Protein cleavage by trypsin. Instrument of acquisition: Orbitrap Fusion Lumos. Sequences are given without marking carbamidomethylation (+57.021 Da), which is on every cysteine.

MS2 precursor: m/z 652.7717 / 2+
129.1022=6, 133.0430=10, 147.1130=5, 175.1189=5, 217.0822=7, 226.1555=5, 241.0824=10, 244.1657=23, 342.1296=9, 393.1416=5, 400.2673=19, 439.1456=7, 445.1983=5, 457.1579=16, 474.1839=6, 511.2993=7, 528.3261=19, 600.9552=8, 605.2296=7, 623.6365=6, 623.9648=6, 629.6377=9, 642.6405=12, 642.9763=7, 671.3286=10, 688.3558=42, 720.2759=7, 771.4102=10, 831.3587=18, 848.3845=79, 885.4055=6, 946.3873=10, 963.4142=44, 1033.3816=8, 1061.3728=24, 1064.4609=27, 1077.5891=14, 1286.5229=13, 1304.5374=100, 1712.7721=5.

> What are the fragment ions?
- 147.11: y_1
- 244.17: y_2
- 400.27: y_3
- 528.33: y_4
- 688.36: y_5
- 848.38: y_6
- 963.41: y_7
- 1064.46: y_8
- 241.08: b_2
- 342.13: b_3
- 457.16: b_4
- 1061.37: b_8
- 129.10: y_1-18
- 226.16: y_2-18
- 511.30: y_4-17
- 671.33: y_5-17
- 831.36: y_6-17
- 946.39: y_7-17
- 439.15: b_4-18
- 1033.38: a_8
- 1304.54: p
- 217.08: int(TD)
- 445.20: int(CQR)
- 605.23: int(CCQR)
- 133.04: imm C(cam)

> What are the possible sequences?
[Gln->pyro-Glu]-QETDCCQRPK (0.99)